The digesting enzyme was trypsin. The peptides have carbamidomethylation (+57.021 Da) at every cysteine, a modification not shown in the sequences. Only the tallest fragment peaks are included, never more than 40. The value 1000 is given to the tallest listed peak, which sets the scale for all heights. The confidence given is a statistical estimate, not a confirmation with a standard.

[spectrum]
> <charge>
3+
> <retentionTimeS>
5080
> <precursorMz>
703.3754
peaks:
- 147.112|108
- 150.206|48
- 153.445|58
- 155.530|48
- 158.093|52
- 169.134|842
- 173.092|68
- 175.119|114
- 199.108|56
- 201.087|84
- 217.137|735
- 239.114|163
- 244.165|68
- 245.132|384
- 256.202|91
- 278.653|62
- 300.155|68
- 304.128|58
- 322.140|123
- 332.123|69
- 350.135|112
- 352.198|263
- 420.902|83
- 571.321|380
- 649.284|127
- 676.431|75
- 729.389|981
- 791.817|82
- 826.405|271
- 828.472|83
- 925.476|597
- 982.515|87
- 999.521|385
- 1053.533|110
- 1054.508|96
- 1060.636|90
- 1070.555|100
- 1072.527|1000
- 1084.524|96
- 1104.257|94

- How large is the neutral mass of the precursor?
  It is 2107.104 Da, since (m/z − 1.00728) × 3 gives that value.

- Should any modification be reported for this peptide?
  None to report.

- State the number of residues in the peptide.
  Peptide length = 20 residues.

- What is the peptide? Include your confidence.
  THLPETFVIAGNVGTPEAVR - 0.99

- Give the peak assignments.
  175.119 is y1+; 571.321 is y5+; 729.389 is y7+; 999.521 is y10+; 1070.555 is y11+; 239.114 is b2+; 352.198 is b3+; 826.405 is b7+; 925.476 is b8+; 158.093 is y1-NH3+; 1053.533 is y11-NH3+; 173.092 is int(EA-CO); 199.108 is int(TP); 201.087 is int(EA); 300.155 is int(EAV)

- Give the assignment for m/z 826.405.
  That peak, m/z 826.405, is b7+: the first 7 residues (THLPETF), charge 1+.

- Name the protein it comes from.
  GMP reductase (guaC, O25525, Helicobacter pylori), residues 137 to 156.

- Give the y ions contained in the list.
  y1, y5, y7, y10 and y11.